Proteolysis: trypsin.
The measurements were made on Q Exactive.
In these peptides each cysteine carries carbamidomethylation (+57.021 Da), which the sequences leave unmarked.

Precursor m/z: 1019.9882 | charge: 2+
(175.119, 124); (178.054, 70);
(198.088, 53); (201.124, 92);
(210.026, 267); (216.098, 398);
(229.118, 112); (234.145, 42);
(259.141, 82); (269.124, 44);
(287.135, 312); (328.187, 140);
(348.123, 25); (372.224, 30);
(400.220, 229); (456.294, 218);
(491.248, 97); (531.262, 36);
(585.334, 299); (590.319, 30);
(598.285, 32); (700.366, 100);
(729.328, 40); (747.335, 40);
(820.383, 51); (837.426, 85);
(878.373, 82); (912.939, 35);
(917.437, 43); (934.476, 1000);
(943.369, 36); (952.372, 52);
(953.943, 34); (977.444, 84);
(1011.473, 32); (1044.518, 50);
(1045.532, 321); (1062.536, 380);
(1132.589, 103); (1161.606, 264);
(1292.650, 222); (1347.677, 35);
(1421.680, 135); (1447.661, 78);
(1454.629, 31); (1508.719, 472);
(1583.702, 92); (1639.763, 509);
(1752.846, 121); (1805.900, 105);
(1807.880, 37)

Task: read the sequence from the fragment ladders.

The precursor ion at m/z 1019.9882 carries charge 2+, so its neutral mass is 2037.962 Da.

y fragments, read from the C-terminus, starting with one water and one proton (19.018):
y1 175.119: +156.101 = R
y 456.294: +281.175 = an unassigned stretch
y 585.334: +129.040 = E
y 700.366: +115.032 = D
y 837.426: +137.060 = H
y 934.476: +97.050 = P
y 1062.536: +128.060 = Q
y 1161.606: +99.070 = V
y 1292.650: +131.044 = M
y 1421.680: +129.030 = E
y 1508.719: +87.039 = S
y 1639.763: +131.044 = M
y 1752.846: +113.083 = L/I
Mass difference, last y ion to MH+: 286.12 = an unassigned stretch

Reading from the N-terminal end, the b series starts at a proton (1.007):
b2 216.098: +215.091 = maybe N + T, or Q + S; order not shown
b3 287.135: +71.037 = A
b4 400.220: +113.085 = L/I
b5 531.262: +131.042 = M
b7 747.335: +216.073 = maybe D + T, or E + S; order not shown
b8 878.373: +131.038 = M
b9 977.444: +99.071 = V
b 1454.629: +477.185 = an unassigned stretch

These singly charged ions give only part of the sequence: (215.091 Da)ALMSEMVQPHDE(281.175 Da)R. L stands for leucine or isoleucine, which have the same mass.

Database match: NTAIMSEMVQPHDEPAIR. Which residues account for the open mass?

215.091 Da is NT, whose residues add up to 215.091.
281.175 Da is PAI, whose residues add up to 281.174.
Whole peptide: calculated 2037.961 Da, measured 2037.962.

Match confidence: very high
Assigned peaks:
175.119: y1
198.088: b2-18
216.098: b2
259.141: a3
269.124: b3-18
287.135: b3
348.123: int(MSE)
372.224: a4
400.220: b4
456.294: y4
531.262: b5
585.334: y5
700.366: y6
729.328: b7-18
747.335: b7
820.383: y14^2+
837.426: y7
878.373: b8
934.476: y8
977.444: b9
1011.473: precursor-17^2+
1044.518: y9-18
1062.536: y9
1161.606: y10
1292.650: y11
1421.680: y12
1454.629: b13
1508.719: y13
1639.763: y14
1752.846: y15